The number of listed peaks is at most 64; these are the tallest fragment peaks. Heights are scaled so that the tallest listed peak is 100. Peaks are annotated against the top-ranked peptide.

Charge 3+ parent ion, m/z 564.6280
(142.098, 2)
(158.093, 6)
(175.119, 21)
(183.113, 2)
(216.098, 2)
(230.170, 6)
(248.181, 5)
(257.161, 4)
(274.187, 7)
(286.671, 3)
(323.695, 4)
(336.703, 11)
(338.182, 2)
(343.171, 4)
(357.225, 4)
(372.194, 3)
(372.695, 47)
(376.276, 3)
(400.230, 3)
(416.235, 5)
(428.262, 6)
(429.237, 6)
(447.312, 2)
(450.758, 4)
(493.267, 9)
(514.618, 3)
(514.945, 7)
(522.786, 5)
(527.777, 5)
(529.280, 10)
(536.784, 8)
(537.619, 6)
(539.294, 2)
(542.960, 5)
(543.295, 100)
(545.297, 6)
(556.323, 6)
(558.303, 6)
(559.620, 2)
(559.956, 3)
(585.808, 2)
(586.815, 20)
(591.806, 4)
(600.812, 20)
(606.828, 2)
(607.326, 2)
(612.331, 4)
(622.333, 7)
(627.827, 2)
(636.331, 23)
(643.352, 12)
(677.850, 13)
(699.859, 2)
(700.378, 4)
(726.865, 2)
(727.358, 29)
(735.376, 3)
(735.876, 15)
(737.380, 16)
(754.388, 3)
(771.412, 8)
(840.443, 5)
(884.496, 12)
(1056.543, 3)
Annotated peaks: y1-NH3 (158.093), y1 (175.119), tag ion (230.170), y2-NH3 (257.161), y2 (274.187), b3(2+) (286.671), int ERG (343.171), y3-CH4SO (357.225), b5(2+) (372.695), b2 (416.235), y4-CH4SO (428.262), b6(2+) (429.237), b7(2+) (493.267), b8-H2O(2+) (527.777), b8(2+) (536.784), prec-CH4SO(3+) (543.295), y5-CH4SO (556.323), b9-H2O(2+) (591.806), b9(2+) (600.812), b4-NH3 (612.331), b10(2+) (636.331), y6-CH4SO (643.352), b5-NH3 (727.358), y7-CH4SO (771.412), b6-NH3 (840.443), y8-CH4SO (884.496), y10-CH4SO (1056.543)
Interpretation: (+229.16)-GERGDLQSQAM(+15.99)VR
Confidence: very strong
Other possibilities: -
Modified residues: a TMT 6/10/11-plex tag on the N-terminus and oxidation on M11
Chemical formula: C65[13C]4H119N22[15N]O24S
Precursor error: -0.1 ppm
Share of listed intensity explained: 66%
Organism: Homo sapiens

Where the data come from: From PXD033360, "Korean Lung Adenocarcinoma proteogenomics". Species sampled: Homo sapiens. Recorded for this sample: material: lung tissue; clinical group: never-smoker lung adenocarcinoma without EGFR or ALK alteration; extract: tryptic peptides, high-pH reversed-phase fraction, global proteome; fraction: 13. The protein sample was treated with trypsin for digestion. The instrument was Q Exactive, and the fragmentation method was HCD.